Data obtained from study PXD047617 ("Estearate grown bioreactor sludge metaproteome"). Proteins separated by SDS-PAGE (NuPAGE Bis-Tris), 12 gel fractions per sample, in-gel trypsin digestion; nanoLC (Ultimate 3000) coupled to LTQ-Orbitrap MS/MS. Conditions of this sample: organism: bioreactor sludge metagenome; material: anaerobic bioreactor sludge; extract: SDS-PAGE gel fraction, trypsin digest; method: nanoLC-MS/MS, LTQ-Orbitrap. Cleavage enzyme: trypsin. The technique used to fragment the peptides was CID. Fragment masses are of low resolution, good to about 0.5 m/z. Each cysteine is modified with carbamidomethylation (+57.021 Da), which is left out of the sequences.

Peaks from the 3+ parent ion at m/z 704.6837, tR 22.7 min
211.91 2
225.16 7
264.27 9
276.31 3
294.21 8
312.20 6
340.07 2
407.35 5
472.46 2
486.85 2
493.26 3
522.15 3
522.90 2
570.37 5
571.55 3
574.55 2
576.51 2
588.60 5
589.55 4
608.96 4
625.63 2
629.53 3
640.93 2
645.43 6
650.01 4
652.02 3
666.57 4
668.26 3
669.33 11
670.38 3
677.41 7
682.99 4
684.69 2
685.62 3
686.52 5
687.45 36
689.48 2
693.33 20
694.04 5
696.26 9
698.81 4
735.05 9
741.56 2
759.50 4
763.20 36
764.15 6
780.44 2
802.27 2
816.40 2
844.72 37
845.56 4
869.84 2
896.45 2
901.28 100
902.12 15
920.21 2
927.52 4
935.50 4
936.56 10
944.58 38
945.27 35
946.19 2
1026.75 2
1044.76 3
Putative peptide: SHSIYGGGGPGVFNGNHVVTR [0.99]
Elemental formula: C92H138N30O28; Monoisotopic mass: 2111.0297 Da; Share of listed intensity explained: 50%; Bonds covered: 9 of 20; Precursor neutral mass: 2111.029 Da; Residues whose order the peaks leave open: S1-H2, P10-F13, N14-V19, T20-R21
Explained peaks: 901.28 = y18²⁺ | 944.58 = y19²⁺ | 844.72 = y17²⁺ | 763.20 = y16²⁺ | 294.21 = b3-H2O | 677.41 = y13²⁺ | 225.16 = b2 | 312.20 = b3 | 645.43 = b6 | 407.35 = b4-H2O | 570.37 = b5-H2O | 608.96 = b13²⁺ | 759.50 = b8 | 276.31 = y2 | 816.40 = b9 | 896.45 = y8